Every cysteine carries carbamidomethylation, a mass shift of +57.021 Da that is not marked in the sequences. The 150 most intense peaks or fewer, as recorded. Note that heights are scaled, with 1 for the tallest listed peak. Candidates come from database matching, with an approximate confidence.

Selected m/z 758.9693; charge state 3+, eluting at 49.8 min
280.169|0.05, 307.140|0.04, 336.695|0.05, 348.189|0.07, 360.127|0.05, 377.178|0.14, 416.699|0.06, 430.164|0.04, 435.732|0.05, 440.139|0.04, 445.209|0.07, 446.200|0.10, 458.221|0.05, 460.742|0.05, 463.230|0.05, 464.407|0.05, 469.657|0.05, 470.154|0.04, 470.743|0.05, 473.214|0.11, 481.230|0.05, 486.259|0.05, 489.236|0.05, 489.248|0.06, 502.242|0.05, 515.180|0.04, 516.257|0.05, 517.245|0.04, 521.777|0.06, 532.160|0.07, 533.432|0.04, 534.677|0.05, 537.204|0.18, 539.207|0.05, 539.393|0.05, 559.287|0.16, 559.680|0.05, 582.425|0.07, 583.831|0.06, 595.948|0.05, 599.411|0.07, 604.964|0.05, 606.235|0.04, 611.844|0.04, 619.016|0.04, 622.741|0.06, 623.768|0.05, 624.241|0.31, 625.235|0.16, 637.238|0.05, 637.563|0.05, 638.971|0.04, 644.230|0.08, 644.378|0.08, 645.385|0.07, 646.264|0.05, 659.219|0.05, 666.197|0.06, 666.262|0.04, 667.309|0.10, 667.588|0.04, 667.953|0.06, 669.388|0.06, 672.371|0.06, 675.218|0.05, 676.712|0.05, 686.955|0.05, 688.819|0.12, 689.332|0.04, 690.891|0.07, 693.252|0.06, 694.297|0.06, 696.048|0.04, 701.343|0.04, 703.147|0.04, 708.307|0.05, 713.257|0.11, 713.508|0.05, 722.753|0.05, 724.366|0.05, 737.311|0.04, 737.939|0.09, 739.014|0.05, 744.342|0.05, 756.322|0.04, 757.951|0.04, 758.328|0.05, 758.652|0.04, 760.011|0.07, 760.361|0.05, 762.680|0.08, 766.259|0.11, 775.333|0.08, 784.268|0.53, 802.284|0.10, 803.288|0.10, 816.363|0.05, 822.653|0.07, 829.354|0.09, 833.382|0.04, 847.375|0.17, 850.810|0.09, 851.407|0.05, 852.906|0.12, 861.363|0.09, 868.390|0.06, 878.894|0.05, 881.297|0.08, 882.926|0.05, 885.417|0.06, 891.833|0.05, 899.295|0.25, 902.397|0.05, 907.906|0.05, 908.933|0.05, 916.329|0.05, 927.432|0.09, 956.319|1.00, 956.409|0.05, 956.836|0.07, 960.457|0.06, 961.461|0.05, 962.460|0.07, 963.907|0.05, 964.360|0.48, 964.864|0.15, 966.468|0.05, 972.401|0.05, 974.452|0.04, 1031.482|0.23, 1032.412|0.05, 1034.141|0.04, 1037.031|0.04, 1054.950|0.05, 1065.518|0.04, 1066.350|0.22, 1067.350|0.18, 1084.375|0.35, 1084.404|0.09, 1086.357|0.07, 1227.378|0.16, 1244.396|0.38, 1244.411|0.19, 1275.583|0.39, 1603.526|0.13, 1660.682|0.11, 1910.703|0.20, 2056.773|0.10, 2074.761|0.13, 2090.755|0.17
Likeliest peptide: ALYPNLCQACQGDCSCSDR
Confidence: 0.99
PTMs: only the fixed ones | Theoretical neutral mass: 2273.8922 Da | Matched intensity: 43% | Cleavages seen: 13 of 18 | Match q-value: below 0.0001 | Order taken from the database: A1-L2, P4-N5, C7-Q8, S17-R19
Labelled peaks:
348.189,b3
377.178,y3
469.657,y8-H2O++
470.154,y8-H2O++ 13C
473.214,int(LCQA)
537.204,y4
559.287,b5
606.235,y5-H2O
624.241,y5
644.378,a6
672.371,b6
713.257,y12-H2O++
766.259,y6-H2O
784.268,y6
881.297,y7-H2O
899.295,y7
956.319,y8
960.457,b8
961.461,b8 13C
964.360,y16++
964.864,y16++ 13C
1031.482,b9
1066.350,y9-H2O
1067.350,y9-H2O 13C
1084.375,y9
1227.378,y10-NH3
1244.411,y10
1603.526,y13
1910.703,y16-NH3
2090.755,y17

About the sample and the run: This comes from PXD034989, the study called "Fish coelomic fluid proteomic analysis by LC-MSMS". Protein digestion was performed with trypsin. The measurements were made on timsTOF Pro.